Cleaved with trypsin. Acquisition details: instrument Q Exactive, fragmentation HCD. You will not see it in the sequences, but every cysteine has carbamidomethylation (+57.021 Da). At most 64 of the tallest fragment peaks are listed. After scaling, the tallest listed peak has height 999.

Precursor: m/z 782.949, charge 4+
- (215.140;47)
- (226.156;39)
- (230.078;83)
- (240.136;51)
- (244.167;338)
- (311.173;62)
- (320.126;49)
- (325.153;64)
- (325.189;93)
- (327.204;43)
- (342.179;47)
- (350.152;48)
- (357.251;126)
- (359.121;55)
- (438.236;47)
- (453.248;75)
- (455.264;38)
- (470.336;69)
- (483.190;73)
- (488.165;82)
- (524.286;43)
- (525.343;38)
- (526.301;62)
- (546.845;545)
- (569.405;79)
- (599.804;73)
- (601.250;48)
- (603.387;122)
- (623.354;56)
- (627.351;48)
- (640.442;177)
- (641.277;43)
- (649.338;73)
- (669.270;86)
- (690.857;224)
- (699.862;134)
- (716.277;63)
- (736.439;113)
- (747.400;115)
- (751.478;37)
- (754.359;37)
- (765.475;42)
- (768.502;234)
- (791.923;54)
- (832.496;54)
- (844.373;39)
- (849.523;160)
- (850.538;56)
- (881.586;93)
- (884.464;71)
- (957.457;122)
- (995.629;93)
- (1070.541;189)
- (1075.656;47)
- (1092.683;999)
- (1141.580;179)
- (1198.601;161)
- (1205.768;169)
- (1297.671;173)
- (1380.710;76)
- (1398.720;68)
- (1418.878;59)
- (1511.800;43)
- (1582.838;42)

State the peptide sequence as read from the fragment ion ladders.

Precursor: m/z 782.949; charge: 4+; neutral mass: 3127.767 Da.

y fragments, read from the C-terminus, starting with one water and one proton (19.018):
y2 244.167: +225.149 = a gap that fits K + P (order open)
y3 357.251: +113.084 = L/I
y4 470.336: +113.085 = L/I
y5 569.405: +99.069 = V
y6 640.442: +71.037 = A
y7 768.502: +128.060 = Q
y8 881.586: +113.084 = L/I
y9 995.629: +114.043 = N
y10 1092.683: +97.054 = P
y11 1205.768: +113.085 = L/I
y? 1418.878: +213.110 = a gap that fits G + R, or N + V (order open)
End of the y ladder to MH+: 1709.90 = a gap of unknown composition

b ladder from the N-terminus, baseline proton = 1.007:
b2 230.078: +229.071 = a gap that fits D + N (order open)
b3 359.121: +129.043 = E
b4 488.165: +129.044 = E
b5 601.250: +113.085 = L/I
b6 716.277: +115.027 = a mass that would fit D
b7 844.373: +128.096 = K
b8 957.457: +113.084 = L/I
b9 1070.541: +113.084 = L/I
b? 1297.671: +227.130 = a gap that fits A + R, or L/I + N, or Q + V (order open)
b? 1398.720: +101.049 = T
b? 1511.800: +113.080 = L/I
b? 1582.838: +71.038 = A

b 1582.838 plus y 1418.878 differs from the neutral mass plus two protons by 128.07 = Q

Putting the steps together: (229.071 Da)EEL(115.027 Da)KLL(227.130 Da)TLAQ(213.110 Da)LPNLQAVLL(225.149 Da). This is not a full sequence. Any L could be I.

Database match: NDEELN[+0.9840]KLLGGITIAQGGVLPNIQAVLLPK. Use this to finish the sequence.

The gap of 229.071 is ND, calculated 229.070.
The gap of 115.027 is N[+0.9840], calculated 115.027.
The gap of 227.130 is GGI, calculated 227.127.
The gap of 213.110 is GGV, calculated 213.111.
The gap of 225.149 is PK, calculated 225.148.
Calculated mass 3127.749 Da; observed 3127.767 Da.

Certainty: firm
Explained peaks: 244.167 -> y_2, 357.251 -> y_3, 470.336 -> y_4, 569.405 -> y_5, 640.442 -> y_6, 768.502 -> y_7, 881.586 -> y_8, 995.629 -> y_9, 1092.683 -> y_10, 546.845 -> y_10++, 1205.768 -> y_11, 603.387 -> y_11++, 1418.878 -> y_14, 230.078 -> b_2, 359.121 -> b_3, 488.165 -> b_4, 601.250 -> b_5, 716.277 -> b_6, 844.373 -> b_7, 957.457 -> b_8, 1070.541 -> b_9, 1297.671 -> b_12, 649.338 -> b_12++, 1398.720 -> b_13, 699.862 -> b_13++, 1511.800 -> b_14, 1582.838 -> b_15, 791.923 -> b_15++, 884.464 -> b_17++, 226.156 -> y_2-H2O, 751.478 -> y_7-NH3, 1075.656 -> y_10-NH3, 1380.710 -> b_13-H2O, 690.857 -> b_13-H2O++, 747.400 -> b_14-H2O++, 215.140 -> internal IT, 325.189 -> internal LPN, 327.204 -> internal GGVL, 342.179 -> internal QGGV, 453.248 -> internal PNIQ, 524.286 -> internal PNIQA, 623.354 -> internal PNIQAV